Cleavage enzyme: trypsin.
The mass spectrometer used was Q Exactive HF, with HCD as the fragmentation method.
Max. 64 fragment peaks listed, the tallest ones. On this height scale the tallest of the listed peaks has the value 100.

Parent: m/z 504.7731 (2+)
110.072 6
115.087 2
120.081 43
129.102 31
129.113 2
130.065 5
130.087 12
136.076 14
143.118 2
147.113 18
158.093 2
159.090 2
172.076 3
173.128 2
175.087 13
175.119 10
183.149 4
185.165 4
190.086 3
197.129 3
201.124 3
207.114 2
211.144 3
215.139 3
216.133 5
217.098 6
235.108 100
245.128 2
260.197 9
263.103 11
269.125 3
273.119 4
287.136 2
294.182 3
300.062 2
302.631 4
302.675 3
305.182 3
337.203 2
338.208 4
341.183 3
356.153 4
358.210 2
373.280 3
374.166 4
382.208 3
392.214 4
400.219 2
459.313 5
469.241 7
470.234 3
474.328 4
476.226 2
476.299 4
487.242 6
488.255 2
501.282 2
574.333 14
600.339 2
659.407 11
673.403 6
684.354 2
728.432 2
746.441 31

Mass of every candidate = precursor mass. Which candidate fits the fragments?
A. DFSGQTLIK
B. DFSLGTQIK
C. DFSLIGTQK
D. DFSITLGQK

Result: A, DFSGQTLIK.

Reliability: 99%
Matched peaks: 120.08 is immonium F, 129.10 is y1-18, 130.09 is y1-17, 147.11 is y1, 197.13 is int TL-18, 215.14 is int TL, 235.11 is a2, 260.20 is y2, 263.10 is b2, 269.13 is int GQT-18, 273.12 is int SGQ, 287.14 is int GQT, 373.28 is y3, 374.17 is int SGQT, 400.22 is int GQTL, 474.33 is y4, 659.41 is y6, 728.43 is y7-18, 746.44 is y7